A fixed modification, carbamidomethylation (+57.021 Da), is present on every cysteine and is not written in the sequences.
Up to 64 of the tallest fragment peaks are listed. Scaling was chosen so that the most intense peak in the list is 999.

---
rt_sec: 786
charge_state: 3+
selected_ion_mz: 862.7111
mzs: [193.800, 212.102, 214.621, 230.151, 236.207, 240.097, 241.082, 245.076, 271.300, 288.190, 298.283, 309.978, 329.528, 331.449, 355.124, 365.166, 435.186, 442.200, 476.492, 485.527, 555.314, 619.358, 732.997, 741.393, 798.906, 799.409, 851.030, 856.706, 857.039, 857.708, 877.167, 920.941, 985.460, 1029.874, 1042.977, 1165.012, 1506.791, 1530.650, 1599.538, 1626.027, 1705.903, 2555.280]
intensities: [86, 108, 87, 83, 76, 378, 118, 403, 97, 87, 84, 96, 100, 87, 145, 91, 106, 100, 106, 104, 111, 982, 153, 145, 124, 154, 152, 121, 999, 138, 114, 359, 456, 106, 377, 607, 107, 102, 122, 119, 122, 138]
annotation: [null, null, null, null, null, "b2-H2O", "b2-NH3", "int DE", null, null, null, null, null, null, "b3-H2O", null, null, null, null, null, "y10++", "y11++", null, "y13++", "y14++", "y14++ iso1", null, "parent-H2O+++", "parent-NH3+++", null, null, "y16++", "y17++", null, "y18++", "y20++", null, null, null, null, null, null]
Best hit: EQDEDEDEDEDKPRPSRPSQGK - highly likely, 90%
Modifications: none
Chemical formula: C102H160N32O47
Precursor error: +0.0 ppm
Intensity explained: 66%
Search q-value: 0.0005
Precursor neutral mass: 2585.111 Da
Order not shown by the fragments: E1-Q2, D3-E4, D7-E8, E10-D11, P13-K22

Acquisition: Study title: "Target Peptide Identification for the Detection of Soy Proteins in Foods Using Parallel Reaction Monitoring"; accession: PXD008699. The specimen is from Glycine max. Protein cleavage by trypsin. Which instrument and fragmentation? Q Exactive and HCD.